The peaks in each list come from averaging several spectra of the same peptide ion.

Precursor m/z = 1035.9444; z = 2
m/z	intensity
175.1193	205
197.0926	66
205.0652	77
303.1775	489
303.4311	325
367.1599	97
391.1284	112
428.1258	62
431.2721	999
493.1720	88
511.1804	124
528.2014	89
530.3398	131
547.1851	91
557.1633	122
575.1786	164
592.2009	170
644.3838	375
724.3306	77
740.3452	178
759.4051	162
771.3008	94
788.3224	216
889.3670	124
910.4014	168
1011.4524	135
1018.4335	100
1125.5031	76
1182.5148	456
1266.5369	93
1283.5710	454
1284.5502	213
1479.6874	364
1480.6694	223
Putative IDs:
  GM[+15.9949]GESNPVTGNTC[+47.9847]DNVKQR (prob. 0.99)
Theoretical neutral mass: 2069.8742 Da; Bond coverage: 14 of 18; Source protein: Outer membrane protein A (ompA, P0A910); Residues whose order the peaks leave open: G1-M2, G3-E4, S5-N6, P7-V8
Fragment annotation: y3 431.2721, y2 303.1775, y10 1182.5148, y11 1283.5710, y5 644.3838, y13 1479.6874, y13 M+1 1480.6694, b8 788.3224, y1 175.1193, y13^2 740.3452, b6 592.2009, y7 910.4014, b6-NH3 575.1786, y6 759.4051, y8 1011.4524, y4 530.3398, b9 889.3670, b4 391.1284, b8-NH3 771.3008, y11-NH3 1266.5369, b6-CH4SO 528.2014, b2 205.0652, b8-CH4SO 724.3306, y9 1125.5031

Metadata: The sample was obtained from Escherichia coli. Tandem mass spectra were obtained by HCD.